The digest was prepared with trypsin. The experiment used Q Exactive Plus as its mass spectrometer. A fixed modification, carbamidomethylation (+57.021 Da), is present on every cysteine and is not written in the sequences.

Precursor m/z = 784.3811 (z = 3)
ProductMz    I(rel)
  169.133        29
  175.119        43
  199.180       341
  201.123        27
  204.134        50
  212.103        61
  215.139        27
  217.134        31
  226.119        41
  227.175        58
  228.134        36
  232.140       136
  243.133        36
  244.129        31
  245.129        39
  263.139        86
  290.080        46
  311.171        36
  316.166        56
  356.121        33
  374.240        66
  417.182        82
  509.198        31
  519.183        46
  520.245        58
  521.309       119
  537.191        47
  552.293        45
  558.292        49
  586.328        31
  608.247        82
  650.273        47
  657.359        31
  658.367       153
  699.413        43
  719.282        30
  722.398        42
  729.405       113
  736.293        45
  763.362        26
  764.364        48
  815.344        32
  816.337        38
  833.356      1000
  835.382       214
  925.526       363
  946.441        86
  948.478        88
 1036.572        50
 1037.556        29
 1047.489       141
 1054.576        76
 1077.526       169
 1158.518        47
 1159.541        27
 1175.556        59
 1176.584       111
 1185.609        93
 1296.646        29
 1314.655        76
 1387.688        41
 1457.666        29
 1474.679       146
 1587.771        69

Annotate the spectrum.
175.12 is y1 +R | 232.14 is y2 +G | 608.25 is y5 +TCD | 736.29 is y6 +Q | 833.36 is y7 +P | 417.18 is y7^2+ | 946.44 is y8 +L | 1047.49 is y9 +T | 1175.56 is y10 +Q | 1587.77 is y14 | 244.13 is b2 +KD | 520.25 is b4 +EF | 764.36 is b6 +PF | 948.48 is b8 +AL | 1077.53 is b9 +E | 1176.58 is b10 +V | 719.28 is y6-NH3 | 815.34 is y7-H2O | 816.34 is y7-NH3 | 1158.52 is y10-NH3 | 226.12 is b2-H2O | 1387.69 is b12-H2O | 215.14 is int. TL | 217.13 is int. FP-CO | 228.13 is int. VQ | 243.13 is int. LE | 245.13 is int. FP | 316.17 is int. PFA | 558.29 is int. PFALE | 657.36 is int. PFALEV

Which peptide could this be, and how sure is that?
KDEFPFALEVQTLPQTCDGR [98%]
Looks chimeric with: IIDGGSGYLCEMEPVAHFGLGK (3+, m/z 784.05): 204.13 is y2 | 227.18 is b2 | 374.24 is y4 | 521.31 is y5 | 658.37 is y6 | 729.41 is y7 | 763.36 is b8 | 925.53 is y9 | 1185.61 is y11 | 1314.66 is y12 | 1474.68 is y13